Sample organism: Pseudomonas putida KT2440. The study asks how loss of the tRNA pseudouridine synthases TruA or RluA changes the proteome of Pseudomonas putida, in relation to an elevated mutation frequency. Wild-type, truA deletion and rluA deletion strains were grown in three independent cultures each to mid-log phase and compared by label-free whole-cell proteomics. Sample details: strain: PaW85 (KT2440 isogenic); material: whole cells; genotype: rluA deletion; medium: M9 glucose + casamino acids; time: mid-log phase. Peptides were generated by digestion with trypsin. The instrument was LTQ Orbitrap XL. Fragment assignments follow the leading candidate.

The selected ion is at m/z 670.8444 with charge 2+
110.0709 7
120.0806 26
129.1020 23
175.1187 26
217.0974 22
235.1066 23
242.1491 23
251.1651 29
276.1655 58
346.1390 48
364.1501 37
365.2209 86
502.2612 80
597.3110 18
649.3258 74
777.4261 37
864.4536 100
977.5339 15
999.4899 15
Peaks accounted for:
- immonium F, 120.0806
- y1, 175.1187
- b2-18, 217.0974
- b2, 235.1066
- y2, 276.1655
- b3-18, 346.1390
- b3, 364.1501
- y4, 502.2612
- y10^2, 597.3110
- y5, 649.3258
- y6, 777.4261
- y7, 864.4536
- y8, 977.5339
Top candidate: FSELSKFPETR
Probability correct: 99%
Could also be: nothing close
Modified residues: none
Formula: C61H93N15O19
Calculated monoisotopic mass: 1339.6772 Da
Intensity explained: 75%
Cleavages seen: 9 of 10
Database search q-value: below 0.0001
Protein: Phenylalanine--tRNA ligase beta subunit (pheT, Q88K22)
Taxon: Pseudomonas putida
Observed mass: 1339.674 Da
Residues the ladder does not order: P8-E9